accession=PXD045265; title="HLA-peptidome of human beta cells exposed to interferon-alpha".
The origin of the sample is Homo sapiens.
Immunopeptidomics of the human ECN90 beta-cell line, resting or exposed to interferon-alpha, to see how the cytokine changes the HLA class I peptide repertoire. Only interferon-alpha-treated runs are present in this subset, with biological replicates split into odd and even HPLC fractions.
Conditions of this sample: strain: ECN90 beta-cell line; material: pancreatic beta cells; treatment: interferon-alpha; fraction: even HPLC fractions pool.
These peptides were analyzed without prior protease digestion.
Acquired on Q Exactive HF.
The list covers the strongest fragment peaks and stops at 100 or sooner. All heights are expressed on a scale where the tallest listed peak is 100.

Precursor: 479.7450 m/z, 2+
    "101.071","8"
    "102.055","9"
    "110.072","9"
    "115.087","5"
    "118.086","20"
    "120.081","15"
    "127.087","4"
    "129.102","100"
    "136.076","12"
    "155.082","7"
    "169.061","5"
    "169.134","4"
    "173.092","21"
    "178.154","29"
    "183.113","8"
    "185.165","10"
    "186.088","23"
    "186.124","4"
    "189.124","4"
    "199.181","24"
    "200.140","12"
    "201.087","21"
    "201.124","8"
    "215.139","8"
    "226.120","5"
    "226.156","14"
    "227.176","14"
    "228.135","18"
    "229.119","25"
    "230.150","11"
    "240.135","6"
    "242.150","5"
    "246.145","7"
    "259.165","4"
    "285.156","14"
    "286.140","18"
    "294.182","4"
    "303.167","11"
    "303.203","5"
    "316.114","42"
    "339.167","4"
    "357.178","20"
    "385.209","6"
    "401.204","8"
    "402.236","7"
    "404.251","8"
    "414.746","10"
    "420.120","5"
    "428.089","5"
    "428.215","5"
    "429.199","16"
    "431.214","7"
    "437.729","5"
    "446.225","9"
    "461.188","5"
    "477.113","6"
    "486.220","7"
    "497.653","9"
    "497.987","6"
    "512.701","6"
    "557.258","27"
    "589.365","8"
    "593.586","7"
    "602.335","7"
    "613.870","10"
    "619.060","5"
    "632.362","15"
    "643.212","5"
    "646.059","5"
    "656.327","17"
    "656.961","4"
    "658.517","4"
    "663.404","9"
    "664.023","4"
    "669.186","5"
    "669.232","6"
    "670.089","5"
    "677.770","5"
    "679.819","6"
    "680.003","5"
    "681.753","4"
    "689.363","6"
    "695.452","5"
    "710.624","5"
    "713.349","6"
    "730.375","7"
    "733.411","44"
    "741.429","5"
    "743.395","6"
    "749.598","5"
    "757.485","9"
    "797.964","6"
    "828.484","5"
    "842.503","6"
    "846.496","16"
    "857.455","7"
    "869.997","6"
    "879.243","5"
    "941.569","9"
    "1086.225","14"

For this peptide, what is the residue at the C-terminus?
Valine, V.

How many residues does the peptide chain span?
The peptide is 9 residues long.

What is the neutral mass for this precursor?
The calculation (m/z − 1.00728) × 2 returns 957.475 Da.

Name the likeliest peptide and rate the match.
AEDLQVGQV
Confidence: firm
Competing matches: none in contention

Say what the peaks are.
101.071 (imm Q), 102.055 (imm E), 118.086 (y1), 173.092 (a2), 201.087 (b2), 228.135 (y2-H2O), 229.119 (y2-NH3), 246.145 (y2), 285.156 (y3-H2O), 286.140 (y3-NH3), 303.167 (y3), 316.114 (b3), 357.178 (int. DLQ), 385.209 (y4-NH3), 401.204 (a4), 402.236 (y4), 429.199 (b4), 486.220 (int. EDLQ), 557.258 (b5), 656.327 (b6), 713.349 (b7)

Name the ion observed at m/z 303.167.
mz=303.167; ion=y3; description=the last 3 residues (GQV), charge 1+

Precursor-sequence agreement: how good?
The mass error is -1.3 ppm, as the calculated m/z is 479.7456.